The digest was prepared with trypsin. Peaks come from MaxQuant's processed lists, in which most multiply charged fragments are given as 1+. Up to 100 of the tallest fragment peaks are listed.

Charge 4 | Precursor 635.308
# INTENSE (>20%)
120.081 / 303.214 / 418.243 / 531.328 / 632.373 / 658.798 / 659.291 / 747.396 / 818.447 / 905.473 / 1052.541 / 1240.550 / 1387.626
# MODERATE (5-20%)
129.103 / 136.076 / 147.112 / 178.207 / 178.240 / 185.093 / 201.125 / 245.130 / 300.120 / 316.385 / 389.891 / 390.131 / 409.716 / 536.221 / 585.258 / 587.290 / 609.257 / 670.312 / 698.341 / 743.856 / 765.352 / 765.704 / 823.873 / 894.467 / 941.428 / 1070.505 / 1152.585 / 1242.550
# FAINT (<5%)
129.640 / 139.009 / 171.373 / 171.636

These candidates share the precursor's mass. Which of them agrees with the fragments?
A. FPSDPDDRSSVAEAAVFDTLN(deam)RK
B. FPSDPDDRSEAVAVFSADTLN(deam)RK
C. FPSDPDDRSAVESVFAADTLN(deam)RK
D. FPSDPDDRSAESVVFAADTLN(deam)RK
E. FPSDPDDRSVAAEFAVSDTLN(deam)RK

Selected: B, FPSDPDDRSEAVAVFSADTLN(deam)RK. Matched b and y ions per candidate: 8 for A, 15 for B, 10 for C, 10 for D and 8 for E.

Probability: 99%
Peak annotations:
| m/z | ion |
|---|---|
| 147.112 | y(1)+ |
| 303.214 | y(2)+ |
| 418.243 | y(3)+ |
| 531.328 | y(4)+ |
| 632.373 | y(5)+ |
| 747.396 | y(6)+ |
| 818.447 | y(7)+ |
| 409.716 | y(7)++ |
| 905.473 | y(8)+ |
| 1052.541 | y(9)+ |
| 245.130 | b(2)+ |
| 609.257 | b(11)++ |
| 658.798 | b(12)++ |
| 1387.626 | b(13)+ |
| 743.856 | b(14)++ |
| 129.103 | y(1)-H2O+ |
| 185.093 | int PS |
| 300.120 | int PSD |
| 120.081 | immonium F |